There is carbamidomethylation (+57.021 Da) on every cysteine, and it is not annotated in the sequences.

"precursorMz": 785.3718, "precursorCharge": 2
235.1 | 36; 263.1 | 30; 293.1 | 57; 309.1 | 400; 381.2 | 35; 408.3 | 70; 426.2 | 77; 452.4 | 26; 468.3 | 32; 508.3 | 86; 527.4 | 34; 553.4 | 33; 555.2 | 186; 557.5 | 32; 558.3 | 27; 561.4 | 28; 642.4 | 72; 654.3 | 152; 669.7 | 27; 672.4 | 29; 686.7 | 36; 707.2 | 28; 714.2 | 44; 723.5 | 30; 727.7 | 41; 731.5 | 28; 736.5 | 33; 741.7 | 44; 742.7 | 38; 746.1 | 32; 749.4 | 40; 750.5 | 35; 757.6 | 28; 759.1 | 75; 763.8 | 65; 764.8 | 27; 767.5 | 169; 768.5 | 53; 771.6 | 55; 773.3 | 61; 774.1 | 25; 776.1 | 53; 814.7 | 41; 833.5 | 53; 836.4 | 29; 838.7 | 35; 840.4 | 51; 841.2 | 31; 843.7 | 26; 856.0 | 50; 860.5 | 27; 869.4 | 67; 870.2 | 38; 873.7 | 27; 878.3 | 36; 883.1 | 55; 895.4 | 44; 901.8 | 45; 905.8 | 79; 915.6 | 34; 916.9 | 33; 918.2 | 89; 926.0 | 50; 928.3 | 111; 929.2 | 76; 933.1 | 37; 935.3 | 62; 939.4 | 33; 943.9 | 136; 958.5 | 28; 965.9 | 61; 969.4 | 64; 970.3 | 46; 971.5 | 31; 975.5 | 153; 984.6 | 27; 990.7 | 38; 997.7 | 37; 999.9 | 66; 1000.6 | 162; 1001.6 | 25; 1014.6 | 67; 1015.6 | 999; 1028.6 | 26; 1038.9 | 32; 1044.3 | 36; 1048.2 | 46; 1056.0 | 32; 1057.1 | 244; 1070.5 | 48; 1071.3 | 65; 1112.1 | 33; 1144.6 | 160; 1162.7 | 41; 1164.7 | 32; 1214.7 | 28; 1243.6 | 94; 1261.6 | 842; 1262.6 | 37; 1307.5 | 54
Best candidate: DFYEPFESFVPGK[Label:13C(6)15N(2)] (high, 99%)
Mods: a heavy SILAC label on K13
Theoretical neutral mass: 1568.7279 Da
Mass error: +0.8 ppm
Backbone bonds with an ion: 6 of 12
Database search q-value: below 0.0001
Protein: CDP-glycerol glycerophosphotransferase family protein (NWMN_0187, A0A0H3KA93)
Protein's organism: Staphylococcus aureus
Measured neutral mass: 1568.729 Da
Stretches of unproven order: D1-F2, P5-E7, S8-F9, P11-K13
Matched peaks: 235.1 [a2] | 263.1 [b2] | 309.1 [y3] | 408.3 [y4] | 426.2 [b3] | 508.3 [y9 2+] | 555.2 [b4] | 642.4 [y6] | 654.3 [y11 2+] | 928.3 [b7] | 929.2 [b7 isotope] | 1015.6 [y9] | 1144.6 [y10] | 1243.6 [b10-H2O] | 1261.6 [b10] | 1262.6 [b10 isotope]

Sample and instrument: Organism(s): Staphylococcus aureus subsp. aureus str. Newman. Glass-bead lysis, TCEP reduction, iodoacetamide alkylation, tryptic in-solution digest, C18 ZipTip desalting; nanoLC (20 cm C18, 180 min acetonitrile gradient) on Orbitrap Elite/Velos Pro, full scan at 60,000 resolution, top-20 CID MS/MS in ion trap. Protein cleavage by trypsin. MS/MS fragmentation: CID. MS2 resolution: low (0.5 m/z tolerance).